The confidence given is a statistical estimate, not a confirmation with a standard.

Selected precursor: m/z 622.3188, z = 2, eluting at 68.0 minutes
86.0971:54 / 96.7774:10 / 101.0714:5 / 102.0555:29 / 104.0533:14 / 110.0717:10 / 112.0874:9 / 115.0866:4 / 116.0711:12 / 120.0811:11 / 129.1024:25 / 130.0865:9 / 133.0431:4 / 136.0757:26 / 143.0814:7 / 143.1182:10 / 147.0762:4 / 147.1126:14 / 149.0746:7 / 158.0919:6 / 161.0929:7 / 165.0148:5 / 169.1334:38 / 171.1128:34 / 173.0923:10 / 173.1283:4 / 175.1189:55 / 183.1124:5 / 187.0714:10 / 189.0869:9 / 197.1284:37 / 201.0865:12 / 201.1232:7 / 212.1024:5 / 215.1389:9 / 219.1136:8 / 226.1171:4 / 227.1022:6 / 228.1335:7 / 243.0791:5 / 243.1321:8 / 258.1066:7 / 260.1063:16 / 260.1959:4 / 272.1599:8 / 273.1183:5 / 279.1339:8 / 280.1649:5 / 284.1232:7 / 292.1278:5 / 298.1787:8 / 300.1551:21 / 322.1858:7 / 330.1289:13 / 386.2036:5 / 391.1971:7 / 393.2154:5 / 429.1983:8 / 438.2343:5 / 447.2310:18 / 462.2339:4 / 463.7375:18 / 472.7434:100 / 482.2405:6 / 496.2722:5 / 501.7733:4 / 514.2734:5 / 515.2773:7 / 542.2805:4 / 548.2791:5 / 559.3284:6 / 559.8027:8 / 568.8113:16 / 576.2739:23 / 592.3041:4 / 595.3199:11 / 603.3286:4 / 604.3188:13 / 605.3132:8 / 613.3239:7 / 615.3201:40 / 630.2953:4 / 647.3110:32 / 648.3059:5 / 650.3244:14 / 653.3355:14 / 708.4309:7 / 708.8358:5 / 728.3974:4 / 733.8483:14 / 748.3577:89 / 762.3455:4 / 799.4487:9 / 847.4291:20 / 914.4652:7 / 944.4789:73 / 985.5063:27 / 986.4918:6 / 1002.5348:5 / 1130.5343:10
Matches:
1. LGEPVTAESANR (99%)
PTMs: none
Precursor error: +2.1 ppm
Share of listed intensity explained: 57%
Bonds covered: 9 of 11
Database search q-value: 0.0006
Precursor neutral mass: 1242.623 Da
Cleavage: one end was not made by the enzyme
Residues the ladder does not order: S9-N11
Assigned peaks:
immonium L/I	86.10
immonium E	102.06
immonium R-NH3	112.09
a2	143.12
y1-NH3	158.09
internal PV-CO	169.13
b2	171.11
internal TA	173.09
internal VT-CO	173.13
y1	175.12
internal VT-H2O	183.11
internal GE	187.07
internal PV	197.13
internal AE	201.09
internal VT	201.12
internal EP	227.10
a3	272.16
internal SAN	273.12
internal PVT-H2O	280.16
internal GEP	284.12
internal PVT	298.18
b3	300.16
y4	447.23
y9-H2O^2+	463.74
y9^2+	472.74
b5	496.27
y5	576.27
y6	647.31
y6 isotope	648.31
y7	748.36
y8	847.43
y9	944.48
y11	1130.53

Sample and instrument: Protease for the digest: trypsin. Acquired on Q Exactive with HCD.